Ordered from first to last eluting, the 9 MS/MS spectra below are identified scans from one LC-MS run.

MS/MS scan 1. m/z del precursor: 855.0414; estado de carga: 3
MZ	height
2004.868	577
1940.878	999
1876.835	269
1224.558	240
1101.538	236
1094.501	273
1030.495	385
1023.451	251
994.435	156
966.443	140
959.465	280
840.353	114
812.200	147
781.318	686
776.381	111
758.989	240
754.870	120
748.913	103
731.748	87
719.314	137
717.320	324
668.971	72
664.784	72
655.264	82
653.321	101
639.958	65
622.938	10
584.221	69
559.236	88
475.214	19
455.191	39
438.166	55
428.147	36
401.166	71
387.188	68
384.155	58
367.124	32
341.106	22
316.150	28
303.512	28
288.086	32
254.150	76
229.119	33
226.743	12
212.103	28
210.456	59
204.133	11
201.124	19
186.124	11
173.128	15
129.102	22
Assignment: ASLDGDPNGDAEANAAAGGKPGM[Oxidation]EM[Oxidation]GK
Assignment confidence: 90%
Close rivals: none found
Matched intensity: 66%
Explained peaks:
- y2 +GK, 204.133
- y7, 781.318
- y9 +GK, 966.443
- y10 +G, 1023.451
- y11 +A, 1094.501
- y21, 2004.868
- b4, 387.188
- b6 +GD, 559.236
- y1-H2O, 129.102
- y2-H2O, 186.124
- y7-CH4SO, 717.320
- y9-NH3 2+, 475.214
- y10-CH4SO, 959.465
- y11-CH4SO, 1030.495
- y12-CH4SO, 1101.538
- y21-CH4SO, 1940.878
- y21-NH3 2+, 994.435
- b3-H2O, 254.150
- internal SLD, 316.150
- internal LDGD, 401.166
- internal PNGDA, 455.191

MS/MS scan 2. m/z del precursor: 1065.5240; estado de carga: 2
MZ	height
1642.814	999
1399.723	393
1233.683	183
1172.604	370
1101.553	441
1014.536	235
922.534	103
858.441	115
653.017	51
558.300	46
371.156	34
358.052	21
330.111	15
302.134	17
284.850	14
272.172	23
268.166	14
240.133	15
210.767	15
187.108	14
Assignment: SVDSVGGEGGLASGVNSVASQPR
Assignment confidence: 90%
Close rivals: none found
Matched intensity: 72%
Explained peaks:
- y2 +PR, 272.172
- y5 +ASQ, 558.300
- y8 +NSV, 858.441
- y10 +GV, 1014.536
- y12 +AS, 1172.604
- y15 +GGL, 1399.723
- y18 +GGE, 1642.814
- b2 +SV, 187.108
- b3 +D, 302.134
- b4-H2O, 371.156

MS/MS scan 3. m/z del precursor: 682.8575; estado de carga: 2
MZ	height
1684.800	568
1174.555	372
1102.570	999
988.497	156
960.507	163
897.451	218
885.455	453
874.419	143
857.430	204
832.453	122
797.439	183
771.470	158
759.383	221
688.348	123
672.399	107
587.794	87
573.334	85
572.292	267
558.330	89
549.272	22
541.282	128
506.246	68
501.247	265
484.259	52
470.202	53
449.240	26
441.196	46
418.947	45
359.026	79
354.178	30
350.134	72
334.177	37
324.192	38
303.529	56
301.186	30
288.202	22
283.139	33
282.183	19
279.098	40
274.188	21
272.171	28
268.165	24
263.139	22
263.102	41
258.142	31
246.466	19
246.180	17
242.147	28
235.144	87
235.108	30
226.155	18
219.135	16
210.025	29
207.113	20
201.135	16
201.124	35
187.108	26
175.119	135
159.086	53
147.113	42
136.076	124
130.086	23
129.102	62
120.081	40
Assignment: YVDTDVVVAEVR
Assignment confidence: 99%
Close rivals: none found
Matched intensity: 25%
Explained peaks:
- y1 +R, 175.119
- y2 +V, 274.188
- y5 +VAE, 573.334
- y6 +V, 672.399
- y7 +V, 771.470
- y10 +DTD, 1102.570
- b2 +YV, 263.139
- a2, 235.144
- immonium Y, 136.076

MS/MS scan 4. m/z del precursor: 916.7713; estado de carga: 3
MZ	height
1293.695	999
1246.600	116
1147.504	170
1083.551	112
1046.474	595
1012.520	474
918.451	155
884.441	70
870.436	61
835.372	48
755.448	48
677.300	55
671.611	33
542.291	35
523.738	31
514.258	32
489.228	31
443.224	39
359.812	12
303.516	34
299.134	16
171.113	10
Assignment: TKDTTAYC[Carbamidomethyl]FSITLVTPNSATSPC[Carbamidomethyl]GR
Assignment confidence: 90%
Close rivals: none found
Matched intensity: 33%
Explained peaks:
- y4, 489.228
- y6 +TS, 677.300
- y8 +SA, 835.372
- y10 +PN, 1046.474
- y10 2+, 523.738
- y11 +T, 1147.504
- y12 +V, 1246.600
- internal PNS, 299.134

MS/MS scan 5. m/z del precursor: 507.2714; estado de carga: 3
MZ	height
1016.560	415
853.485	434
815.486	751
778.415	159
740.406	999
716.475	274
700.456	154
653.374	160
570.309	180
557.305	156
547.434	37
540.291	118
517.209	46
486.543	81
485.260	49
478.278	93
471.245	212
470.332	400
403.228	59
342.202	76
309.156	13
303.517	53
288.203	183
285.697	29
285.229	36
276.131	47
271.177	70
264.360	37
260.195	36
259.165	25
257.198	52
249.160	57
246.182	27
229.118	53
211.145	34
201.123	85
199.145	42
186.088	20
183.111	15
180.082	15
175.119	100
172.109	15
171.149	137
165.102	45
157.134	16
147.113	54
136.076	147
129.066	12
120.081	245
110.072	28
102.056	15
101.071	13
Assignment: FQDLYISLHDLR
Assignment confidence: 90%
Close rivals: none found
Matched intensity: 48%
Explained peaks:
- y1 +R, 175.119
- y2 +L, 288.203
- y3 +D, 403.228
- y4 +H, 540.291
- y5 +L, 653.374
- y6 +S, 740.406
- y7 +I, 853.485
- y8 +Y, 1016.560
- b2 +FQ, 276.131
- y2-NH3, 271.177
- internal IS-H2O, 183.111
- internal IS, 201.123
- internal DL, 229.118
- immonium Q, 101.071
- immonium H, 110.072
- immonium F, 120.081
- immonium Y, 136.076

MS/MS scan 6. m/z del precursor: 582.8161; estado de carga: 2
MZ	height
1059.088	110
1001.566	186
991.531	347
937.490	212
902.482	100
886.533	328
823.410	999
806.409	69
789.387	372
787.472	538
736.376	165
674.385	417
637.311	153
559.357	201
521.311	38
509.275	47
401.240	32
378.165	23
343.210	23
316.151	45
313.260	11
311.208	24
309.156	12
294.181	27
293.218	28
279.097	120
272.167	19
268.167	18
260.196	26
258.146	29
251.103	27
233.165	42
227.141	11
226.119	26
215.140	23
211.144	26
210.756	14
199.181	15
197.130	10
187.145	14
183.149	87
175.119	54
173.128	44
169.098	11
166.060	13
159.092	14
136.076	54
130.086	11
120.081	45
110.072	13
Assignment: YDVLDSIALR
Assignment confidence: 99%
Close rivals: none found
Matched intensity: 38%
Explained peaks:
- y1 +R, 175.119
- y5, 559.357
- y6 +D, 674.385
- y7 +L, 787.472
- y8 +V, 886.533
- y9 +D, 1001.566
- b2 +YD, 279.097
- b3 +V, 378.165
- a2, 251.103
- internal LDS, 316.151
- immonium Y, 136.076

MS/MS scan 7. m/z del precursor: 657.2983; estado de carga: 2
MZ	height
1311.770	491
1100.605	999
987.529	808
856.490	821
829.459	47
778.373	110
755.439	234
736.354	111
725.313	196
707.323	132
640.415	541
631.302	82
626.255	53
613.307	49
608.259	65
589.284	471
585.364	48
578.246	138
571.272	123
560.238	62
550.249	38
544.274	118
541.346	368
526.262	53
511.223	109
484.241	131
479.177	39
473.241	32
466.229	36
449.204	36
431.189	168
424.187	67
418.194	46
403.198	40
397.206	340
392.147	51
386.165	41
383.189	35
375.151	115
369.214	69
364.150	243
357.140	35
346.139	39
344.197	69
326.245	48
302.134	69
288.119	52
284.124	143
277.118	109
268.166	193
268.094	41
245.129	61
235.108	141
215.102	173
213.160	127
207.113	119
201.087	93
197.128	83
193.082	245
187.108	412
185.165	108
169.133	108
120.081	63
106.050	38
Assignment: DVSFEFPVAESS
Assignment confidence: 99%
Close rivals: none found
Matched intensity: 36%
Explained peaks:
- y1 +S, 106.050
- y2 +S, 193.082
- y6, 589.284
- y7 +F, 736.354
- b2 +DV, 215.102
- b3 +S, 302.134
- b4 +F, 449.204
- b5 +E, 578.246
- b6 +F, 725.313
- y4-H2O, 375.151
- y6-H2O, 571.272
- b3-H2O, 284.124
- b4-H2O, 431.189
- b5-H2O, 560.238
- a2, 187.108
- a5, 550.249
- internal PVA, 268.166
- internal AES, 288.119
- internal FPV, 344.197
- internal SFE-H2O, 346.139
- internal SFE, 364.150
- internal PVAE, 397.206
- internal FEF, 424.187
- internal EFPV, 473.241
- internal PVAES, 484.241
- immonium F, 120.081

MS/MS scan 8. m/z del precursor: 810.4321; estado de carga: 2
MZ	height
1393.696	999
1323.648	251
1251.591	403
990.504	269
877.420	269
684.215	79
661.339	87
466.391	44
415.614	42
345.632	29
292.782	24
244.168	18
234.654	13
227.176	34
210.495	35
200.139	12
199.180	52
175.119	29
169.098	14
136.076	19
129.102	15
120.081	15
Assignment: IIAAGGFLSEIGGVC[Carbamidomethyl]R
Assignment confidence: 90%
Close rivals: none found
Matched intensity: 64%
Explained peaks:
- y1 +R, 175.119
- y6, 661.339
- y8 +SE, 877.420
- y9 +L, 990.504
- y14, 1393.696
- b2 +II, 227.176
- a2, 199.180
- immonium F, 120.081

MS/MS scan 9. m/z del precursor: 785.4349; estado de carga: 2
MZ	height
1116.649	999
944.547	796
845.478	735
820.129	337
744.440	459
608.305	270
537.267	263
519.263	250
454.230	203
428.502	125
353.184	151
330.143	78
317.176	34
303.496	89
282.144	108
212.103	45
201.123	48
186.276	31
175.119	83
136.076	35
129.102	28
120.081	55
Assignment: [Gln->pyro-Glu]-QVAATTAVTSAAAVLGR
Assignment confidence: 90%
Close rivals: none found
Matched intensity: 79%
Explained peaks:
- y1 +R, 175.119
- y8, 744.440
- y9 +T, 845.478
- y10 +V, 944.547
- y12 +TA, 1116.649
- b3 +[Gln->pyro-Glu]-QVA, 282.144
- b4 +A, 353.184
- b5 +T, 454.230
- b6-H2O, 537.267
- b7-H2O, 608.305
- internal VT, 201.123

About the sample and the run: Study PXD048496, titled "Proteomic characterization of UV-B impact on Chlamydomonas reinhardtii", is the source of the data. Sample origin: Chlamydomonas reinhardtii. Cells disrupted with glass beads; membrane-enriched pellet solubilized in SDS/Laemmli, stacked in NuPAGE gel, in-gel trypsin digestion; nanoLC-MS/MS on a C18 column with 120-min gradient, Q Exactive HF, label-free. Sample conditions: material: cells, membrane-enriched pellet; treatment: control (UV-B blocked); time: 16 h; medium: High Salt Medium. The digestion used trypsin. These spectra were measured on Q Exactive HF.